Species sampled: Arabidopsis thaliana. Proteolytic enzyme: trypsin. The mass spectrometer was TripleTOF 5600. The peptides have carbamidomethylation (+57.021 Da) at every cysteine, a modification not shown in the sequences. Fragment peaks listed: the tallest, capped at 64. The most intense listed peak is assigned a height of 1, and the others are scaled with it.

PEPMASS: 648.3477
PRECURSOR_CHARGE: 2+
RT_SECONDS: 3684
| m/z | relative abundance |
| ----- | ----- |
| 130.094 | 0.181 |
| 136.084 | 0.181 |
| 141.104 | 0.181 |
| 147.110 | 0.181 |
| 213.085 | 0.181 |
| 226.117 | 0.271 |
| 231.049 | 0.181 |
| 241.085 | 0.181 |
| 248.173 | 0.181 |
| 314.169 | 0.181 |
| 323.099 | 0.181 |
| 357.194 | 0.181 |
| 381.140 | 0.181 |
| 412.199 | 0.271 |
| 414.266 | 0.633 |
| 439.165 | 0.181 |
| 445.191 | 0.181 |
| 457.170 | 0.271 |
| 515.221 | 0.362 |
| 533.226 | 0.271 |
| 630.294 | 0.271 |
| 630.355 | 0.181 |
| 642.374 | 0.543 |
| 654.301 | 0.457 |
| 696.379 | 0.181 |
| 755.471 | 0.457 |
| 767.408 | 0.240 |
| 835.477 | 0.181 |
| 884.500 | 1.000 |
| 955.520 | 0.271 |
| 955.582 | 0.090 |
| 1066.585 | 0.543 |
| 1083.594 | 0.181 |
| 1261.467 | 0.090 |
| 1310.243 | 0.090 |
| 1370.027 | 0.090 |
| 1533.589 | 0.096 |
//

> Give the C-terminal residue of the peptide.
Lysine, written K.

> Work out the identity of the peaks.
mz,ion
147.110,y1
414.266,y4
642.374,y6
755.471,y7
884.500,y8
1083.594,y10
213.085,b2
654.301,b6
226.117,int(PQ)
314.169,int(AEL)

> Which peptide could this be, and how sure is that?
DPQAELIDPAVK
Confidence: 90%
Other candidates: DPQAELLDPAVK - 5%

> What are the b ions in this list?
b2 and b6.

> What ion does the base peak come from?
That's y8 at m/z 884.500, in other words the last 8 residues (ELIDPAVK), charge 1+.

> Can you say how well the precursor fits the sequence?
The theoretical value, m/z 648.3457, yields a relative error of +3.1 ppm.